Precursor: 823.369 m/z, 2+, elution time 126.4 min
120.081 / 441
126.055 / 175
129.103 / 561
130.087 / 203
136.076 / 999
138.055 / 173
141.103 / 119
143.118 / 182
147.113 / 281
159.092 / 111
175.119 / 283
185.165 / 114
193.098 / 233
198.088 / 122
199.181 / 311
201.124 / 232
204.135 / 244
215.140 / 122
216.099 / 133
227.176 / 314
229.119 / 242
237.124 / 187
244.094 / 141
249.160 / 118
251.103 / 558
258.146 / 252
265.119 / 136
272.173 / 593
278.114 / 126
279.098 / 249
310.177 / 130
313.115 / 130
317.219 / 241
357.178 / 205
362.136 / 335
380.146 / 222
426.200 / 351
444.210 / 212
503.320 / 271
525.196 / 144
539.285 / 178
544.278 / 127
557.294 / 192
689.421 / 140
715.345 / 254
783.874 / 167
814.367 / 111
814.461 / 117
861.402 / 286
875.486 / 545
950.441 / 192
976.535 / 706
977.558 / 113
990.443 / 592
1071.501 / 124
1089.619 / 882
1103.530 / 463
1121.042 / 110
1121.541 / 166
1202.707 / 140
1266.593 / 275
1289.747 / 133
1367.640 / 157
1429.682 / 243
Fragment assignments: 120.081 is imm F; 129.103 is y1-H2O; 130.087 is y1-NH3; 136.076 is imm Y; 147.113 is y1; 251.103 is a2; 279.098 is b2; 310.177 is y2; 362.136 is b3-H2O; 380.146 is b3; 525.196 is b4-H2O; 544.278 is y4; 814.367 is prec-H2O++; 861.402 is y7; 990.443 is y8; 1103.530 is y9; 1266.593 is y10; 1367.640 is y11
Likeliest peptide: DYTYIESTESFYK
Estimated probability: 99%
Close rivals: none
Bond coverage: 8 of 12
Source protein: Multi-binding protein (BmMBP, Q0KKW8)
Position in protein: 32-44
Species: Bombyx mori
Residues whose order the peaks leave open: D1-Y2, S7-E9, S10-F11

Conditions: The sample originates from Bombyx mori. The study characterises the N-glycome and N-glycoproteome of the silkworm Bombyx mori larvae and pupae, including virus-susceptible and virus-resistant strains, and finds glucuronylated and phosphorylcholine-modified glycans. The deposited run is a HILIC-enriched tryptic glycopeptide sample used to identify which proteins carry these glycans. Recorded for this sample: extract: HILIC glycopeptide enrichment, trypsin in-solution digest. The proteins had been digested by trypsin. Mass spectrometer Q Exactive HF, fragmentation HCD.